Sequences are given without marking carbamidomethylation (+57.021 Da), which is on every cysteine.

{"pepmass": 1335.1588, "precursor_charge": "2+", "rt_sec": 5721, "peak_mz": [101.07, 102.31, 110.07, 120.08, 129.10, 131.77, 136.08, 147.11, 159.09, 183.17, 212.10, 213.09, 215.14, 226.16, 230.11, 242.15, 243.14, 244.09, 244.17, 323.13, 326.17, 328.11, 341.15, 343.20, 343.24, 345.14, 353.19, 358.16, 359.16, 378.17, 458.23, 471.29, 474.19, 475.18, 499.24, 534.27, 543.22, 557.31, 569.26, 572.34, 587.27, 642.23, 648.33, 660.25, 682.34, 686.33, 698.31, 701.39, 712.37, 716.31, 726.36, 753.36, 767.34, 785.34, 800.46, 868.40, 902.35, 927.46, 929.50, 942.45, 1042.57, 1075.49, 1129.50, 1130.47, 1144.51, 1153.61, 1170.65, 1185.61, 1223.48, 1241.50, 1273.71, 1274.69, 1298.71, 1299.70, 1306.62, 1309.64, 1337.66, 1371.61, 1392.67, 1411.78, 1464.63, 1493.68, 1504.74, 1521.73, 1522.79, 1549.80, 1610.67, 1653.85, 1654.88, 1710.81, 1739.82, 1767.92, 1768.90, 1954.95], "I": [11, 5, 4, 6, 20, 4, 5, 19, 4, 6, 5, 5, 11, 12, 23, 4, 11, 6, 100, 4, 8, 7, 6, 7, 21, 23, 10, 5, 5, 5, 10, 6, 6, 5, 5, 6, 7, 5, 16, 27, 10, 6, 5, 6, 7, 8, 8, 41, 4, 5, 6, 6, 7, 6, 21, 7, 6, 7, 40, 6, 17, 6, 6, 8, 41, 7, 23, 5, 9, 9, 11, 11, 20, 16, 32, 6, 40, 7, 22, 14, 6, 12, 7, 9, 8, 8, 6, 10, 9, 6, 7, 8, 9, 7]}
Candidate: EITQDEGENNQLQQIEVETQVPK
Posterior probability: 99%
Species: Candida albicans | Observed mass: 2668.303 Da
Assignments: {"147.11": "y1", "244.17": "y2", "343.24": "y3", "471.29": "y4", "572.34": "y5", "701.39": "y6", "800.46": "y7", "929.50": "y8", "1042.57": "y9", "1170.65": "y10", "1298.71": "y11", "1411.78": "y12", "1767.92": "y15", "243.14": "b2", "587.27": "b5", "716.31": "b6", "1130.47": "b10", "1371.61": "b12", "129.10": "y1-H2O", "226.16": "y2-H2O", "1153.61": "y10-NH3", "326.17": "b3-H2O", "569.26": "b5-H2O", "698.31": "b6-H2O", "1241.50": "b11-NH3", "215.14": "a2", "212.10": "internal-TQ-H2O", "230.11": "internal-TQ", "242.15": "internal-QL", "244.09": "internal-QD", "341.15": "internal-ETQ-H2O", "343.20": "internal-ITQ", "345.14": "internal-TQD", "358.16": "internal-EVE", "359.16": "internal-ETQ", "458.23": "internal-ITQD", "474.19": "internal-TQDE", "101.07": "imm. Q"}

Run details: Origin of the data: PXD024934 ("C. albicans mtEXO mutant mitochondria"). Taxonomy: Candida albicans. Recorded for this sample: material: isolated mitochondria; extract: FASP trypsin digest. Proteolysis: trypsin. Instrument used: LTQ Orbitrap Elite. Fragmentation used: HCD.